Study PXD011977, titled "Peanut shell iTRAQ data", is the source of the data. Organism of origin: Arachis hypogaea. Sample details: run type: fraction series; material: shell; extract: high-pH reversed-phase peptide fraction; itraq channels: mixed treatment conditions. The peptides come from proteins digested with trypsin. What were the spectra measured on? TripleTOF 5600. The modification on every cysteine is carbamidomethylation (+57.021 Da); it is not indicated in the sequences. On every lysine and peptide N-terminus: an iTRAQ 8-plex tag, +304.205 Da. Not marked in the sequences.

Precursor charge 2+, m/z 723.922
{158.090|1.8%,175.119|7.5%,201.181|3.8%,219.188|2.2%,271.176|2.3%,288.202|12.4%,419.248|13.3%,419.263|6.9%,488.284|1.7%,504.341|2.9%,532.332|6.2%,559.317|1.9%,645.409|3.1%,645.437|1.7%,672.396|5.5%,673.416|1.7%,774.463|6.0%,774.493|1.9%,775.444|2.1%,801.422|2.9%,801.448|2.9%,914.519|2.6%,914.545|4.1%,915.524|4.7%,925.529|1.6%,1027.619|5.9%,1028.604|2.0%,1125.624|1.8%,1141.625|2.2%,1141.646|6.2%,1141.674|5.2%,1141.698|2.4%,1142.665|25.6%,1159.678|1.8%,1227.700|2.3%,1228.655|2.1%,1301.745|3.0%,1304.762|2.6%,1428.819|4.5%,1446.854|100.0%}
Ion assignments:
m/z 175.119: y1
m/z 288.202: y2
m/z 488.284: y4
m/z 559.317: y5
m/z 672.396: y6
m/z 801.448: y7
m/z 914.519: y8
m/z 1027.619: y9
m/z 419.263: b1
m/z 532.332: b2
m/z 774.463: b4
m/z 158.090: y1-NH3
m/z 271.176: y2-NH3
m/z 1141.646: b8-NH3
m/z 504.341: a2
m/z 915.524: y8 isotope
Ranking: {"NILELAAELR selected as M+1": 0.90}
PTMs: only the fixed ones
Molecular formula: C57[13C]7H112N17[15N]O19
Calculated mass: 1444.8556 Da
Explained intensity: 29%
Bonds covered: 8 of 9